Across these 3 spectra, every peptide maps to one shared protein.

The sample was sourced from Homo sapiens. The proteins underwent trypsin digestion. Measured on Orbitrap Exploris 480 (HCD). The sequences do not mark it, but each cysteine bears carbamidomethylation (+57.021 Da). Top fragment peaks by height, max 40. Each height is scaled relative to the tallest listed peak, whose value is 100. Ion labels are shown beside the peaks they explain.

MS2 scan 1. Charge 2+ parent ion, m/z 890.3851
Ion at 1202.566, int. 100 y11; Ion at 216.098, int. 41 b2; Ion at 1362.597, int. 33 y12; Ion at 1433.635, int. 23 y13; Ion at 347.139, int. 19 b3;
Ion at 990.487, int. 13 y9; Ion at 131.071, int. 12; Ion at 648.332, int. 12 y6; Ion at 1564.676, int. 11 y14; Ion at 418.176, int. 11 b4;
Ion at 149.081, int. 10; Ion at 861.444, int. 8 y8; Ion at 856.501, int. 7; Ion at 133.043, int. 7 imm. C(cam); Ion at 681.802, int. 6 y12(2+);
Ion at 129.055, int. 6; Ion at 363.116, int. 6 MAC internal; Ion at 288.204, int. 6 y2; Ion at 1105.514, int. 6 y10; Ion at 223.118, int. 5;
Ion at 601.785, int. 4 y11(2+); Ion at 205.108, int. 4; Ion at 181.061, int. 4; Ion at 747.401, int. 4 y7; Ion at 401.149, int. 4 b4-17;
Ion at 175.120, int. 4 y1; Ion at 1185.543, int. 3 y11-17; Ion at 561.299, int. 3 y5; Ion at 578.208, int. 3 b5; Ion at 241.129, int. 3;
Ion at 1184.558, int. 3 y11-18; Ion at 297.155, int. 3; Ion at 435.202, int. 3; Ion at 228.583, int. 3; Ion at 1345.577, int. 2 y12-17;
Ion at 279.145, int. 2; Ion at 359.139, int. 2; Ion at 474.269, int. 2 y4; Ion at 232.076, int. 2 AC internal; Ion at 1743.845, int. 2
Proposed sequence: SQMACPDENVSSGELR
Estimated probability: 0.99

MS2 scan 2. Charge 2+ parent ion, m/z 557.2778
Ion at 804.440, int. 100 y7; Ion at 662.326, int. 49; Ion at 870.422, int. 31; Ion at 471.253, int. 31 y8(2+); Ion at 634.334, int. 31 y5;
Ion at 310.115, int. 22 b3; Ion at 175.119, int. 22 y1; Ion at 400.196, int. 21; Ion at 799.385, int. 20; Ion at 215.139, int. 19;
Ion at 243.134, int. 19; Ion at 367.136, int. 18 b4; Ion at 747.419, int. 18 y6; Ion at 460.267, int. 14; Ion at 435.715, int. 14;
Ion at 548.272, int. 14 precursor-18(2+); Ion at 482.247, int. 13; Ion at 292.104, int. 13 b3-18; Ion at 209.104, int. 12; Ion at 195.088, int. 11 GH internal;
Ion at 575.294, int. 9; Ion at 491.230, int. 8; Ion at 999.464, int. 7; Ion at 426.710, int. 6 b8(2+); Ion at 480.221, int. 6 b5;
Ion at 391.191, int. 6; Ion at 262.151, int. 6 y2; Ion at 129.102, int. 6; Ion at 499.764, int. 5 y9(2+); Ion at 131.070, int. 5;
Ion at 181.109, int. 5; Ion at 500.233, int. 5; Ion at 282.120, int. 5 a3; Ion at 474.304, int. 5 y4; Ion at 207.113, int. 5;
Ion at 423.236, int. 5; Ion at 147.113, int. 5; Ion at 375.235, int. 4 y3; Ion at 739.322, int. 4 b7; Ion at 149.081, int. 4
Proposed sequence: DGHGICVISR
Estimated probability: 0.99

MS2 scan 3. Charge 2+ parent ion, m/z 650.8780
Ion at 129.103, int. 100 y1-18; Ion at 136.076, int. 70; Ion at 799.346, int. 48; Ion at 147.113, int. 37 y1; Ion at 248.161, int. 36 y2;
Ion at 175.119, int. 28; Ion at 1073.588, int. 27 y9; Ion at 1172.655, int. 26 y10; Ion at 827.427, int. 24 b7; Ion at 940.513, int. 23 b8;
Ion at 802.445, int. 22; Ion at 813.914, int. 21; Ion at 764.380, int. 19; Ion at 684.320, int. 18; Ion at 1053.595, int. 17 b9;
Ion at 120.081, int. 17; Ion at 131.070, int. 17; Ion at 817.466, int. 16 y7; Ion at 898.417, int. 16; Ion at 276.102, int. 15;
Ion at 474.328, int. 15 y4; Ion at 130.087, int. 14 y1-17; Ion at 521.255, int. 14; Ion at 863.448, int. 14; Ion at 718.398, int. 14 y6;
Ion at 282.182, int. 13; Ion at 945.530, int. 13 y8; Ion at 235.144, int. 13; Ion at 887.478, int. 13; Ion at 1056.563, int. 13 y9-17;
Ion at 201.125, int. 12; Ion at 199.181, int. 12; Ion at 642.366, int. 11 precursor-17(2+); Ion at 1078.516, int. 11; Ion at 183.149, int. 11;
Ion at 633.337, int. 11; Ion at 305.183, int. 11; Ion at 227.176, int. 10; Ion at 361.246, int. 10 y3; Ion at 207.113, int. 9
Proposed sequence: KVQQVEDLLTK
Estimated probability: 0.99

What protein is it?
CDK5 regulatory subunit-associated protein 2 (CDK5RAP2, Q96SN8).